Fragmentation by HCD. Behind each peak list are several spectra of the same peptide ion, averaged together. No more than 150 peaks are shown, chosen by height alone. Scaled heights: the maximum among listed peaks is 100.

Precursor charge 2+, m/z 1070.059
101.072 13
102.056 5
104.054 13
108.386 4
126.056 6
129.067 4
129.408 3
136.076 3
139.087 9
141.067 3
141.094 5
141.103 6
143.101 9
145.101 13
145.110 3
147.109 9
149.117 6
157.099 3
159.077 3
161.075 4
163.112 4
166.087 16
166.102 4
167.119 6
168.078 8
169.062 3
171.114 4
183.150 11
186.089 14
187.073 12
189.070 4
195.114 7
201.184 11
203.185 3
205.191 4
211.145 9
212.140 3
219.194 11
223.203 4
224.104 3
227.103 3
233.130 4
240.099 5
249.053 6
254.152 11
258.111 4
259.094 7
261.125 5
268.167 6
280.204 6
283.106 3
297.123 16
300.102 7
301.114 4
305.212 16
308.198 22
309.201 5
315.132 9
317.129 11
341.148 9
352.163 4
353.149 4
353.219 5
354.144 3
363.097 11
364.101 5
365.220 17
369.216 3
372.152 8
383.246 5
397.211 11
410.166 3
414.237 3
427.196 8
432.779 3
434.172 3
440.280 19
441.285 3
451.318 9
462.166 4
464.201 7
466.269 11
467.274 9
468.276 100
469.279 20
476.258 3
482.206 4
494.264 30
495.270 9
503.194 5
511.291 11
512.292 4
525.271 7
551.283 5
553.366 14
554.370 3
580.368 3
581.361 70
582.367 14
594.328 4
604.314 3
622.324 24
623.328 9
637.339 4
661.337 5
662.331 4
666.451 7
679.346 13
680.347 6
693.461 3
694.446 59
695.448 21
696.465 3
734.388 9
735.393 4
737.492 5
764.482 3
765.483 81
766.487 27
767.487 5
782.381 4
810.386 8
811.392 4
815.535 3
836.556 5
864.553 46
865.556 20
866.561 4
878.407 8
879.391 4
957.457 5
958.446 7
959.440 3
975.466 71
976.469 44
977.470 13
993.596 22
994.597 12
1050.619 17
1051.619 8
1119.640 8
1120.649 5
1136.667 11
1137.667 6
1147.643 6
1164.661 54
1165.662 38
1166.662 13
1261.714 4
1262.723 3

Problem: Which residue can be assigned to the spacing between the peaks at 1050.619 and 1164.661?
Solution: Gap 114.042: asparagine (N), residue mass 114.043.

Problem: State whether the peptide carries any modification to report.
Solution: Yes, the following: an iTRAQ 8-plex tag on the N-terminus.

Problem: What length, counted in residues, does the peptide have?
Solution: The peptide is 17 residues long.

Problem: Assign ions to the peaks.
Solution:
y1 +F: 166.09
y4 +QGM: 482.21
y8: 878.41
y9 +P: 975.47
b1 +(itraq8)-Y: 468.28
b2 +I: 581.36
b3 +L: 694.45
b4 +A: 765.48
b5 +V: 864.55
b6 +E: 993.60
b7 +G: 1050.62
b8 +N: 1164.66
b9 +P: 1261.71
y4-18: 464.20
y9-18: 957.46
b8-17: 1147.64
a1: 440.28
a2: 553.37
a3: 666.45
a4: 737.49
a5: 836.56
a8: 1136.67
EG-28 internal: 159.08
GM-28 internal: 161.08
PP-28 internal: 167.12
EG-18 internal: 169.06
AV internal: 171.11
PL-28 internal: 183.15
QG internal: 186.09
EG internal: 187.07
GM internal: 189.07
PP internal: 195.11
PL internal: 211.15
EQ-18 internal: 240.10
EQ internal: 258.11
PLG internal: 268.17
EGN-18 internal: 283.11
GEQ-18 internal: 297.12
EGN internal: 301.11
PPL internal: 308.20
GEQ internal: 315.13
QGM internal: 317.13
PPLG internal: 365.22
GEQG internal: 372.15
PLGE internal: 397.21
PPLGE internal: 494.26
PLGEQ internal: 525.27
PPLGEQ internal: 622.32
Imm-Q: 101.07
Imm-E: 102.06
Imm-M: 104.05
Imm-Y: 136.08
tag ion: 305.21
PPL internal+i: 309.20
a1+i: 441.29
b1+i: 469.28
PPLGE internal+i: 495.27
a2+i: 554.37
b2+i: 582.37
PPLGEQ internal+i: 623.33
b3+i: 695.45
b4+i: 766.49
b4+2i: 767.49
b5+i: 865.56
b5+2i: 866.56
y9+i: 976.47
y9+2i: 977.47
b6+i: 994.60
b7+i: 1051.62
a8+i: 1137.67
b8+i: 1165.66
b8+2i: 1166.66
b9+i: 1262.72

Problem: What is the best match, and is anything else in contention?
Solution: (itraq8)-YILAVEGNPPLGEQGMF
Reliability: 99%

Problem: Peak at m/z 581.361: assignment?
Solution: At m/z 581.361: b2, corresponding to the first 2 residues (YI), charge 1+.